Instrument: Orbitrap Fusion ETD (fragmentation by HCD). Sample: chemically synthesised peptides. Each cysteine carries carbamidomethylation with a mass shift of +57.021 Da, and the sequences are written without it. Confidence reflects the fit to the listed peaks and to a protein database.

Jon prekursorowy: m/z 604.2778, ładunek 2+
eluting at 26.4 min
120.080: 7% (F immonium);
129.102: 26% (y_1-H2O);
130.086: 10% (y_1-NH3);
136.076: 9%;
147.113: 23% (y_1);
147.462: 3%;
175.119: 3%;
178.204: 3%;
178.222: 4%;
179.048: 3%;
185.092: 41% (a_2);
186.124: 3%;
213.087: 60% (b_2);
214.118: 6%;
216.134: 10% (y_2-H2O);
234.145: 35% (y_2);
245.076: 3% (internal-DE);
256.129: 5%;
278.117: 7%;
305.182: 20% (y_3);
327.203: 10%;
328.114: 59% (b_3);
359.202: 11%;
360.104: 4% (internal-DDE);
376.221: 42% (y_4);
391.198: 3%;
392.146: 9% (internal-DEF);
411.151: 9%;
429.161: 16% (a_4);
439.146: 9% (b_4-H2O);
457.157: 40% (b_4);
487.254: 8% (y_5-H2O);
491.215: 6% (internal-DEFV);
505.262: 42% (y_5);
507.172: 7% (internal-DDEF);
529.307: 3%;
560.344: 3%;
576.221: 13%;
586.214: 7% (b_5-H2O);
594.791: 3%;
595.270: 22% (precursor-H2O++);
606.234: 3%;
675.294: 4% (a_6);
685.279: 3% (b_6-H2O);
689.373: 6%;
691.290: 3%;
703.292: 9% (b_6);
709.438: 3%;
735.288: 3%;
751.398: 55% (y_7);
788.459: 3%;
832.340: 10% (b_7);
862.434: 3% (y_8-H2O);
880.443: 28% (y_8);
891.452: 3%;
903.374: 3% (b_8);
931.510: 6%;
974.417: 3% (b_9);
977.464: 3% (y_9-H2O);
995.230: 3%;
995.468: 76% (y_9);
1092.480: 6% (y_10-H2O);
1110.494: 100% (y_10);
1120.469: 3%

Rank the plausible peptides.
PDDEFVEAASK, 0.99